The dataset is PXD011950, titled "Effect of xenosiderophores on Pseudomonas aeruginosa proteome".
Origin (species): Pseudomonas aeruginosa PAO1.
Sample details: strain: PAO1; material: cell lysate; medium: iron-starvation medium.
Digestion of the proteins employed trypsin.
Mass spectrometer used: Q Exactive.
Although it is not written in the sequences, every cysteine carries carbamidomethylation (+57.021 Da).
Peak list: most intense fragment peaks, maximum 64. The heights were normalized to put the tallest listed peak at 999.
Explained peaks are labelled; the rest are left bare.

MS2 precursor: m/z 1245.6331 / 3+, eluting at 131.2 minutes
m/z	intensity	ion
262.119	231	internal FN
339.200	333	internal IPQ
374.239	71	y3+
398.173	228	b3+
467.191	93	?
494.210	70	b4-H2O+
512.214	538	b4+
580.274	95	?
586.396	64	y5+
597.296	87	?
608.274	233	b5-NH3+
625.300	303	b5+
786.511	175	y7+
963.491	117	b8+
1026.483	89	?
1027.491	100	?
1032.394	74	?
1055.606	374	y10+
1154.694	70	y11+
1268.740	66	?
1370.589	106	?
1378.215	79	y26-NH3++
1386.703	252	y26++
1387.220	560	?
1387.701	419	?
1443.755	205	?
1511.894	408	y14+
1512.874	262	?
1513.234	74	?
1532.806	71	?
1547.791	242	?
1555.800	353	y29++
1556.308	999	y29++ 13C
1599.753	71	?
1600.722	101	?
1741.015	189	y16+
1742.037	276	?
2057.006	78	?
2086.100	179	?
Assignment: SYFNIPQLPVFNDDGGDDTKPFLVGPDSLLVNLK
Estimated probability: 90%
PTMs: none
Theoretical neutral mass: 3733.8879 Da
Precursor error: -2.8 ppm
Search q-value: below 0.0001
Stretches of unproven order: S1-F3, P6-L8, P9-D18, T19-K20, P21-L23, G25-D27, S28-L29, L30-V31, N32-K34